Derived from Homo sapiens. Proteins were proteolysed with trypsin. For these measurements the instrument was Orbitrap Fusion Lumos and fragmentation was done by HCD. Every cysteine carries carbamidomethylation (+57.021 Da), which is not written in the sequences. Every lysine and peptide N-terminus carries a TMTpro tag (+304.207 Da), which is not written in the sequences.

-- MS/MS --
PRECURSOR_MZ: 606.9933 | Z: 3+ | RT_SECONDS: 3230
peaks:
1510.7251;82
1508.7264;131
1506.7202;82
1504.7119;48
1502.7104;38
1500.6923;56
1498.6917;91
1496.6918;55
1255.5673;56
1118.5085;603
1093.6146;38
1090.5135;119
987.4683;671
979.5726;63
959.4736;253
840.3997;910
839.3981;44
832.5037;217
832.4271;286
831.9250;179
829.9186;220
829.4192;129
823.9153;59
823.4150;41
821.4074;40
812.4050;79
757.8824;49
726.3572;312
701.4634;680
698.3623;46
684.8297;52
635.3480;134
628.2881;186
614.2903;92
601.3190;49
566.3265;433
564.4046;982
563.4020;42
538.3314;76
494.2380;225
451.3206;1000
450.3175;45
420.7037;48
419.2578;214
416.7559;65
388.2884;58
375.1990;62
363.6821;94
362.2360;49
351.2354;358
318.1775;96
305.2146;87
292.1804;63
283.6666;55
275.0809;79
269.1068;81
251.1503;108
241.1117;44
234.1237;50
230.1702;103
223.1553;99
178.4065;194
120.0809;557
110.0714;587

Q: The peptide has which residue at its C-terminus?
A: Lysine [K].

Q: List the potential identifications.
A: {"GGFCNFMHLK": "99%"}

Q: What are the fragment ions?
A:
Imm-H 110.0714
Imm-F 120.0809
internal HL-CO 223.1553
internal MH-CO 241.1117
internal HL 251.1503
internal MH 269.1068
internal CN 275.0809
intact tag 305.2146
y(3)++ 351.2354
b(1) 362.2360
y(4)++ 416.7559
b(2) 419.2578
y(1) 451.3206
a(3) 538.3314
y(2) 564.4046
b(3) 566.3265
parent-NH3+++ 601.3190
b(8)++ 628.2881
b(9)++ 684.8297
a(4) 698.3623
y(3) 701.4634
b(4) 726.3572
a(5) 812.4050
y(4) 832.5037
b(5) 840.3997
a(6) 959.4736
y(5) 979.5726
b(6) 987.4683
a(7) 1090.5135
y(6) 1093.6146
b(7) 1118.5085
b(8) 1255.5673

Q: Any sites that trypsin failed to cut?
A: The peptide contains none.